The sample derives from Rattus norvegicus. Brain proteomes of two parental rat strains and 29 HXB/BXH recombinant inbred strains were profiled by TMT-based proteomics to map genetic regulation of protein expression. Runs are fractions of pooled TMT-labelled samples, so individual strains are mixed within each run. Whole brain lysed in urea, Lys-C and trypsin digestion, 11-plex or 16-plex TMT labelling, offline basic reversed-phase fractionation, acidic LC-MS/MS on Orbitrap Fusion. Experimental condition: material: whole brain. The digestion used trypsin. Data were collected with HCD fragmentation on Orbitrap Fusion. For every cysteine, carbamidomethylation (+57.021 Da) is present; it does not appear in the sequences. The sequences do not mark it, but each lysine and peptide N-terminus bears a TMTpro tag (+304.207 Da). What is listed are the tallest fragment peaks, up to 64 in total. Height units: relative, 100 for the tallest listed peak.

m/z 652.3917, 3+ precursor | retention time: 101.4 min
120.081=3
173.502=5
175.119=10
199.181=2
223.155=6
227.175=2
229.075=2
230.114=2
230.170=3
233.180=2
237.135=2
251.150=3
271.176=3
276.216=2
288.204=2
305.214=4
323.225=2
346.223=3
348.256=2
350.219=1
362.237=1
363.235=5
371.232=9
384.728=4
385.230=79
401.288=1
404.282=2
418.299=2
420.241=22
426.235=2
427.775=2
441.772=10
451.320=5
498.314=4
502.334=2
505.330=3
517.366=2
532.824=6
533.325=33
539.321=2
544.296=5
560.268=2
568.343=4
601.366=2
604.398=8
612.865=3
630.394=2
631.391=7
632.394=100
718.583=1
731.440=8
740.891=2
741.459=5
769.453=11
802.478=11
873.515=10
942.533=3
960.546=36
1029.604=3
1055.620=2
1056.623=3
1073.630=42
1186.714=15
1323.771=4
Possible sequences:
#1 DIVHILSAATQTLLR: almost certain, 99%
Calculated mass: 1954.1536 Da | Share of listed intensity explained: 85% | Precursor neutral mass: 1954.153 Da
Annotation: b3 (632.394); b4^2 (385.230); y10 (1073.630); y9 (960.546); b2 (533.325); b1 (420.241); y11 (1186.714); y7 (802.478); b4 (769.453); y8 (873.515); y1 (175.119); b5^2 (441.772); y6 (731.440); a3 (604.398); b7-18^2 (532.824); HI-28 internal (223.155); a4 (741.459); b8-18^2 (568.343); tag ion (305.214); b6^2 (498.314); y12 (1323.771); HI internal (251.150); a2 (505.330); b9^2 (612.865); y2-17 (271.176); y9-18 (942.533); IL-28 internal (199.181); TQ internal (230.114); y2 (288.204); y5 (630.394); y10-18 (1055.620); y4 (502.334); IL internal (227.175); VH internal (237.135); IVH internal (350.219); y3 (401.288)